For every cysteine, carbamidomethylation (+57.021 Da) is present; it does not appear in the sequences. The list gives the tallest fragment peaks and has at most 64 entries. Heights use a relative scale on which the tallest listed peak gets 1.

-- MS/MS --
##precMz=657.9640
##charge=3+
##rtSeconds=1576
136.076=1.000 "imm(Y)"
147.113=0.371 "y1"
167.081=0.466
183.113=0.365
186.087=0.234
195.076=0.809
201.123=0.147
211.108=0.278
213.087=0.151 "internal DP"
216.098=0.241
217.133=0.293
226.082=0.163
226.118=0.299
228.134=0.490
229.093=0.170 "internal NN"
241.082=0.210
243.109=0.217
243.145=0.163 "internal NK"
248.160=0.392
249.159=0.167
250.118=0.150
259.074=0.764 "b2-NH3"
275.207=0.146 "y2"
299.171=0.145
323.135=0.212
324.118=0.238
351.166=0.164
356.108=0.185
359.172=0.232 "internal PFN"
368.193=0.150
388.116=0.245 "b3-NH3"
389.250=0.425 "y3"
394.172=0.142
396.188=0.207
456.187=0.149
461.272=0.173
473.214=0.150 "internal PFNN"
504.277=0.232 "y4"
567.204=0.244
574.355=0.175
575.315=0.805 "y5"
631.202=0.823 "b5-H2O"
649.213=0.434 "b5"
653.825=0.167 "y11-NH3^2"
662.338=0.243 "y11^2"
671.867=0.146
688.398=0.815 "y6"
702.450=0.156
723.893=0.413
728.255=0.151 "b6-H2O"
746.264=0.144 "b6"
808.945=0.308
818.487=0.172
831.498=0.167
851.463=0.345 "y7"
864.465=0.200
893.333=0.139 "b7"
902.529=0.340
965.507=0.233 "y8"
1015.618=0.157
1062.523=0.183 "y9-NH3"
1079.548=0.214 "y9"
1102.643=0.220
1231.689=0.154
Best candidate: QM(+15.99)EEDPFNNYLADNKK
Conf.: 99%
Molecular formula: C84H126N22O31S
Precursor error: +1.1 ppm
Source protein: 30S ribosomal protein S1 (rpsA, B6EIY0)
Residues whose order the peaks leave open: Q1-D5
Probable second peptide in the scan: LNQGLSQESLAEKINVTK (3+, m/z 658.03): b2 at 228.13 | y2 at 248.16 | y4 at 461.27 | y5 at 574.36 | y6 at 702.45 | y7 at 831.50 | y8 at 902.53 | y9 at 1015.62 | y10 at 1102.64 | y11 at 1231.69

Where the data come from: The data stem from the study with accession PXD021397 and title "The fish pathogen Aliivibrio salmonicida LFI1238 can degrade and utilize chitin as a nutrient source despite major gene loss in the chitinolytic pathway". The sample was sourced from Aliivibrio salmonicida LFI1238. Experimental condition: strain: LFI1238; medium: minimal medium with 1% beta-chitin as sole carbon source; time: mid-exponential phase. Proteolytic enzyme: trypsin. Instrument: Q Exactive; fragmentation: HCD.